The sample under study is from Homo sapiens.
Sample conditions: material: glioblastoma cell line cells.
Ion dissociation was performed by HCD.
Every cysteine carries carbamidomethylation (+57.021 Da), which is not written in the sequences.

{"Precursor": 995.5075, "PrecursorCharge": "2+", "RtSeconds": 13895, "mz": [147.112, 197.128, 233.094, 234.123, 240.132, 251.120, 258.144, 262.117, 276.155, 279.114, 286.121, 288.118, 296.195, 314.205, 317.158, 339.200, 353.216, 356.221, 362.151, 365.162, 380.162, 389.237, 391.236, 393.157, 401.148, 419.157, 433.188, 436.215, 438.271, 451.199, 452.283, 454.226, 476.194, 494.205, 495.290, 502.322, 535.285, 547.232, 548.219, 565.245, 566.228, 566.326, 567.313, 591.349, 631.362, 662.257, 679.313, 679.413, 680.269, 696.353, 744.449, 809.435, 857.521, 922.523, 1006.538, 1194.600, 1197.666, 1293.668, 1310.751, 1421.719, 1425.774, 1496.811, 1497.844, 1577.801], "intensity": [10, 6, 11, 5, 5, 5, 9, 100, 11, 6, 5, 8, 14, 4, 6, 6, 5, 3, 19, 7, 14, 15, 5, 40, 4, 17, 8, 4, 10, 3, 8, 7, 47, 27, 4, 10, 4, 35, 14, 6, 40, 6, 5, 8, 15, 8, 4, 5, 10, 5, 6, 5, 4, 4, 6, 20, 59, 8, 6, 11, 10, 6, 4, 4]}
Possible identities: {"(+43.01)-AFMTADLPNELIELLEK": "99%"}
Elemental formula: C89H144N20O29S
Precursor error: -6.2 ppm
Bonds covered: 12 of 16
Observed mass: 1989.000 Da
Residues the ladder does not order: A1-F2, P8-L11
Fragment ions:
- y1, 147.112
- int(MT), 233.094
- a2, 234.123
- int(FM-CO), 251.120
- y2-H2O, 258.144
- b2, 262.117
- y2, 276.155
- int(FM), 279.114
- int(TAD), 288.118
- int(FMT-H2O), 362.151
- a3, 365.162
- int(FMT), 380.162
- y3, 389.237
- b3, 393.157
- int(MTAD), 419.157
- int(FMTA), 451.199
- int(LPNE), 454.226
- b4-H2O, 476.194
- b4, 494.205
- y4, 502.322
- b5-H2O, 547.232
- b5, 565.245
- int(PNELI), 567.313
- y5, 631.362
- b6-H2O, 662.257
- b6, 680.269
- int(PNELIE), 696.353
- y6, 744.449
- y10, 1197.666
- y11, 1310.751
- y12, 1425.774
- y13, 1496.811